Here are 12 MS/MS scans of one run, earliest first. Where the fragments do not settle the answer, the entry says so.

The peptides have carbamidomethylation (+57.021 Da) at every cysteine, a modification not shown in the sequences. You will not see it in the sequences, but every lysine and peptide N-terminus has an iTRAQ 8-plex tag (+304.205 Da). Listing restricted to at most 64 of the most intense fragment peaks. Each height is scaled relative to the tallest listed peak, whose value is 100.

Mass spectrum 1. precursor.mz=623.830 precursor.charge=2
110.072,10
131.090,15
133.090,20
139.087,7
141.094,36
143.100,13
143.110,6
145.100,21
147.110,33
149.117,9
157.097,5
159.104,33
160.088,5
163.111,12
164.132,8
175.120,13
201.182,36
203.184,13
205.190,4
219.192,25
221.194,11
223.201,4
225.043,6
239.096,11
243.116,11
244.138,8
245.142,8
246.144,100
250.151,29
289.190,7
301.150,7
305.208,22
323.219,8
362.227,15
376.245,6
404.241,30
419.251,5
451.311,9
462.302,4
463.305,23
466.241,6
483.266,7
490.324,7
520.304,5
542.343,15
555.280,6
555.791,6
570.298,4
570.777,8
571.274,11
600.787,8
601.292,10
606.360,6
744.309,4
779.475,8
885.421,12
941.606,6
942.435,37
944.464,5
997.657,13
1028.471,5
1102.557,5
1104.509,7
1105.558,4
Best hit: GPSMSPGPGR
Estimated confidence: probable, 85%
Not ruled out: none
Modifications: only the fixed ones
Formula: C45[13C]7H87N16[15N]O16S
Explained intensity: 5%
Fragment matches:
y1+ 175.120
y9+ 885.421
y5+ 483.266
y5-NH3+ 466.241
y6+ 570.298

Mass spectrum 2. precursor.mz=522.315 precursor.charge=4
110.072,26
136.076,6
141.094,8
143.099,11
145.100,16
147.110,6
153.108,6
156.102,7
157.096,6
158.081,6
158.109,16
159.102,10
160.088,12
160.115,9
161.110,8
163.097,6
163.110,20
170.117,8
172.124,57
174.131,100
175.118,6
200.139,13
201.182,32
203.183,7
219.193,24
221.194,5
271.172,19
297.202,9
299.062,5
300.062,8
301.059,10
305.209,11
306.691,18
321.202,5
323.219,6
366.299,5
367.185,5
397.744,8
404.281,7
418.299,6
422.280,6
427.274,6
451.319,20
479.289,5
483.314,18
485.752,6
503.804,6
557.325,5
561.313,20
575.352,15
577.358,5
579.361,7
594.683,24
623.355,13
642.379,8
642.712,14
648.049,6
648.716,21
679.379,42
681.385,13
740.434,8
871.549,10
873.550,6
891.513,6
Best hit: LKDDRDNVAK
Estimated confidence: possible, 55%
Not ruled out: none
Fragment matches:
y7++ 561.313
y1+ 451.319
b3++ 483.314
y6++ 503.804
b1+ 418.299

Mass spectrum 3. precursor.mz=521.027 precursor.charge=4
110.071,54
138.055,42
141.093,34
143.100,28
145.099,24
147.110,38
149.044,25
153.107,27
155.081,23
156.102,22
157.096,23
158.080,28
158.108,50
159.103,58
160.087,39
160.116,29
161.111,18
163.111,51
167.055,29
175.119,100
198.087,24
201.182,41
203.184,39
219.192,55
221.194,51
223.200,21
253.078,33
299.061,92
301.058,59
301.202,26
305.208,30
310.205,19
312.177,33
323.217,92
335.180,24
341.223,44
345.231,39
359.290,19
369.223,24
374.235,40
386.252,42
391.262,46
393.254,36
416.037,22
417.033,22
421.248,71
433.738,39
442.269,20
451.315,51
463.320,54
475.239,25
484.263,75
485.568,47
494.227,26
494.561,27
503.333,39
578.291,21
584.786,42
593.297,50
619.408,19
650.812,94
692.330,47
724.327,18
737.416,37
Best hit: no confident match

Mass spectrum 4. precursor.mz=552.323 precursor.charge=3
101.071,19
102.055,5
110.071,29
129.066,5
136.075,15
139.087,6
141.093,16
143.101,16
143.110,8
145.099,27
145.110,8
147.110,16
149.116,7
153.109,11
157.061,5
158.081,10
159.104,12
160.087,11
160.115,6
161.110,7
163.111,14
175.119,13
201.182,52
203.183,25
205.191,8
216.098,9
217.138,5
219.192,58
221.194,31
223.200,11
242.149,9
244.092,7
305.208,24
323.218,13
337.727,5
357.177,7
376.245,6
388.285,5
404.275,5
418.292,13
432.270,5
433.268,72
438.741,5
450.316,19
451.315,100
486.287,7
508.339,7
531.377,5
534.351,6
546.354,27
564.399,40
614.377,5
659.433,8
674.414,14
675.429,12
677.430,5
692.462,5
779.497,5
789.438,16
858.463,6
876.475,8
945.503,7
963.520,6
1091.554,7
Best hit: QLQDSSQLK
Estimated confidence: confident, 99%
Not ruled out: none
Modifications: only the fixed ones
Formula: C57[13C]14H123N19[15N]2O23
Explained intensity: 37%
Fragment matches:
y1+ 451.315
b1+ 433.268
y2+ 564.399
b2+ 546.354
immonium Q 101.071
b4+ 789.438
b3+ 674.414
y3-NH3+ 675.429
b5+ 876.475
b7+ 1091.554
b6-H2O+ 945.503
internal LQD 357.177
b5-H2O+ 858.463
b6+ 963.520
y4+ 779.497
y3+ 692.462

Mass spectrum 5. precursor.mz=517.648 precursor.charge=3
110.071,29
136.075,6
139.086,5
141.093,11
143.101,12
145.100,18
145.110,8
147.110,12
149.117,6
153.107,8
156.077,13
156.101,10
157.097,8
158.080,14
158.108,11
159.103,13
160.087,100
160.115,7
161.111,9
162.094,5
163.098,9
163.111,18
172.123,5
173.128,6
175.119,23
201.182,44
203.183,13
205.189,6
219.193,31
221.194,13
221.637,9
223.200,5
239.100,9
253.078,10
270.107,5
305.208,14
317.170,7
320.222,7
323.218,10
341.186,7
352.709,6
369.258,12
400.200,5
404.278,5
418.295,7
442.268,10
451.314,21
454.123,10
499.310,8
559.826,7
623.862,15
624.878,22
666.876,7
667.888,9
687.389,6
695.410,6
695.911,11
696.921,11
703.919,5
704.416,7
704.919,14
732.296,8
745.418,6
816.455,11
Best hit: no peptide assigned

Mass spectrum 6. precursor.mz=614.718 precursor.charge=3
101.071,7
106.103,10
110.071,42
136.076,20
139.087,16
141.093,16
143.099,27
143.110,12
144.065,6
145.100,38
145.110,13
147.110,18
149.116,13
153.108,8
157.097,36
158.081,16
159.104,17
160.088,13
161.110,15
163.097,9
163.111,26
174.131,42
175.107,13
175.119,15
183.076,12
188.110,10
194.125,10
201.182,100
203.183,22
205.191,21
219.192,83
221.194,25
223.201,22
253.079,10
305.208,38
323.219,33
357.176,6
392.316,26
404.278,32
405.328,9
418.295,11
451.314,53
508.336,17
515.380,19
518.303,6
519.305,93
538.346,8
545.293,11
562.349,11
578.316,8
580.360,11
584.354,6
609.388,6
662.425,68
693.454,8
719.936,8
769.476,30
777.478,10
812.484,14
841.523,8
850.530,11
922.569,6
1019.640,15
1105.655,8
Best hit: VDPTKLEK
Estimated confidence: likely, 80%
Not ruled out: none
Fragment matches:
b2+ 519.305
y6++ 662.425
y1+ 451.314
whole tag 305.208
b1+ 404.278
y2+ 580.360
y2-H2O+ 562.349
y7++ 719.936

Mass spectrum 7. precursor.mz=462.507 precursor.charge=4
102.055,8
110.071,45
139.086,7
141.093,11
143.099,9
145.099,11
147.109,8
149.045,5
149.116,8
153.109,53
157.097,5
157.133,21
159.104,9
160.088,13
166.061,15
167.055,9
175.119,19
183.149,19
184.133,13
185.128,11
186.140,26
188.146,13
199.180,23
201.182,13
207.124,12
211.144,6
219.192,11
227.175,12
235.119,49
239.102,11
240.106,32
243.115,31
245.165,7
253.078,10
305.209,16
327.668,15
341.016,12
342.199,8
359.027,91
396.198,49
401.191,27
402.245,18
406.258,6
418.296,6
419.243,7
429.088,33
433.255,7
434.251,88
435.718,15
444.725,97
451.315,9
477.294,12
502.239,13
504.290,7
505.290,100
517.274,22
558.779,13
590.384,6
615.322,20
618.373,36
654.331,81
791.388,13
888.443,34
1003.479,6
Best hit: no reliable match

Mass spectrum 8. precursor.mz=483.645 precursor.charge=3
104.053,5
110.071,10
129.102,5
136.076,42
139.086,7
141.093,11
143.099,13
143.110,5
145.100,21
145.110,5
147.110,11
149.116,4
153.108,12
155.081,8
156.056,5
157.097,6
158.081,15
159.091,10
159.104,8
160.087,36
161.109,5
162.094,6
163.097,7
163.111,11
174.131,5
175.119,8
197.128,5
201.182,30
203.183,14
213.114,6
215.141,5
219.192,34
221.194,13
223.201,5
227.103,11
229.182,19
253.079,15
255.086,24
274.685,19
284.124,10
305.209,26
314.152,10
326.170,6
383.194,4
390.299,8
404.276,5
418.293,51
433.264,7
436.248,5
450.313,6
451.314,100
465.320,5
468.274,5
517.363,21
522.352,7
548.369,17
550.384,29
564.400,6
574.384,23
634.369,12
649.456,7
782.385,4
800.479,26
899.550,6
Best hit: IVGPEVVK
Estimated confidence: probable, 85%
Not ruled out: none
Modifications: only the fixed ones
Formula: C53[13C]14H117N15[15N]2O17
Explained intensity: 36%
Fragment matches:
y1+ 451.314
b1+ 418.293
y2+ 550.384
b5+ 800.479
whole tag 305.209
b3+ 574.384
b2+ 517.363
internal GPE 284.124
a1+ 390.299
y3+ 649.456
b6+ 899.550
internal PEV 326.170
internal VGPE 383.194

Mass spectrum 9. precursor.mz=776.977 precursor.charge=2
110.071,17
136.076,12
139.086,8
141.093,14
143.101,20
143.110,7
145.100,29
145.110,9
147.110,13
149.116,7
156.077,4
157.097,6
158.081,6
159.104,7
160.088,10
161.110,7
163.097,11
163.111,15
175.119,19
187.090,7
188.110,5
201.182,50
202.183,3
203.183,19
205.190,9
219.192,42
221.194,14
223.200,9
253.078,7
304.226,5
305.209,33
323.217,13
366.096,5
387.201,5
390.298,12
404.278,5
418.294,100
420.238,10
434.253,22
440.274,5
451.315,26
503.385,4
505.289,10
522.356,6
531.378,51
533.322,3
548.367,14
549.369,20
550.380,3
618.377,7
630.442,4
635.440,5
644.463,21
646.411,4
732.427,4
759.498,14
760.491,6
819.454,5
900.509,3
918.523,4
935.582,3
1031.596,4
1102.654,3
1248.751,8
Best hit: EAINSVLAK
Estimated confidence: probable, 90%
Not ruled out: none
Modifications: only the fixed ones
Formula: C55[13C]14H121N17[15N]2O20
Explained intensity: 12%
Fragment matches:
y1+ 451.315
b1+ 434.253
b2+ 505.289
b3+ 618.377
y2+ 522.356
b5+ 819.454
y3+ 635.440
b6+ 918.523
b7+ 1031.596
b4+ 732.427
b6-H2O+ 900.509
y6+ 935.582
b8+ 1102.654

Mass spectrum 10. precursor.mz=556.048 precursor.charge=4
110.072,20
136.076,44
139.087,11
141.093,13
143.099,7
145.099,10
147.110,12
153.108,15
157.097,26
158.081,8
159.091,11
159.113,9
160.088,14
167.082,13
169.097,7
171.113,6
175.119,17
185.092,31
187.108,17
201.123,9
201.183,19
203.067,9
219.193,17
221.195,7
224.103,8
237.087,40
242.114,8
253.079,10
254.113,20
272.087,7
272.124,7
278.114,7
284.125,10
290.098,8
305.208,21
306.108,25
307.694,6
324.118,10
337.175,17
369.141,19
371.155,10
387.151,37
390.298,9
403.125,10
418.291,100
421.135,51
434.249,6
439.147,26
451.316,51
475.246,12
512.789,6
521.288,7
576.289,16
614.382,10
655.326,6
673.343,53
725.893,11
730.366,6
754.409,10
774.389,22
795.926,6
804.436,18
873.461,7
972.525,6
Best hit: unidentified

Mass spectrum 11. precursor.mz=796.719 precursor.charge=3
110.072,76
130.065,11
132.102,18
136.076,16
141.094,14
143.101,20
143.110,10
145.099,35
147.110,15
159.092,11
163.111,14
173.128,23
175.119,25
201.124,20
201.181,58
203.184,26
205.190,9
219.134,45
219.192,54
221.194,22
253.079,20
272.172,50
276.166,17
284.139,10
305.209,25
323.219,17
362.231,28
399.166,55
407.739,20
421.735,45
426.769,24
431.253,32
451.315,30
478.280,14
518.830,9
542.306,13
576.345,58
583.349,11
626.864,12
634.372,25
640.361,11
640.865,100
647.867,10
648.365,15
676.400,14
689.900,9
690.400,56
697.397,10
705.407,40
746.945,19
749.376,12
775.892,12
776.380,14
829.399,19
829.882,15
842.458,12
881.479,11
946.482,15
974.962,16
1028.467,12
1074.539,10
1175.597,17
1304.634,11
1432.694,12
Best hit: unassigned
Part of the spectrum fits: SLEAHLQETQGLLEEETR, 3+, precursor 796.41. Ions: y1+ 175.119, y2+ 276.166, b3+ 634.372, b4+ 705.407, y6+ 776.380, y8+ 946.482, y9+ 1074.539, y10+ 1175.597, y11+ 1304.634, y12+ 1432.694

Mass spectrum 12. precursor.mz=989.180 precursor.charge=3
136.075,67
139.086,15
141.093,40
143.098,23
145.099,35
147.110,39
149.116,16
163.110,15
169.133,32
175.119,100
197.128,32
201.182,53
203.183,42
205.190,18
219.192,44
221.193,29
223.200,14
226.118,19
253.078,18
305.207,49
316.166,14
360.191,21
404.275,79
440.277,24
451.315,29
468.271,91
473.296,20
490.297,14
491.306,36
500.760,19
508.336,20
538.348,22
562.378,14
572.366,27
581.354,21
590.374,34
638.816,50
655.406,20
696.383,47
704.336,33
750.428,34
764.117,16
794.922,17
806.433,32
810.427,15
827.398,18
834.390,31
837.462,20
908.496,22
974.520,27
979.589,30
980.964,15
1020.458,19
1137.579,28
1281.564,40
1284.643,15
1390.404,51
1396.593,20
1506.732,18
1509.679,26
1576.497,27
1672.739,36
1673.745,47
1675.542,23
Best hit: VWTDPAYFVSEPVYVASPDSK
Estimated confidence: confident, 98%
Not ruled out: none
Modifications: only the fixed ones
Formula: C125[13C]14H205N29[15N]2O40
Explained intensity: 19%
Fragment matches:
b1+ 404.275
immonium Y 136.075
y4+ 750.428
b4+ 806.433
y1+ 451.315
b7+ 1137.579
b6+ 974.520
y6+ 908.496
y2+ 538.348
y5+ 837.462
b8+ 1284.643

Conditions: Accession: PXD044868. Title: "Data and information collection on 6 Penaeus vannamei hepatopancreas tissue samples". Material from Penaeus vannamei was analysed. Digestion was done with trypsin. The measurements were made on Q Exactive HF.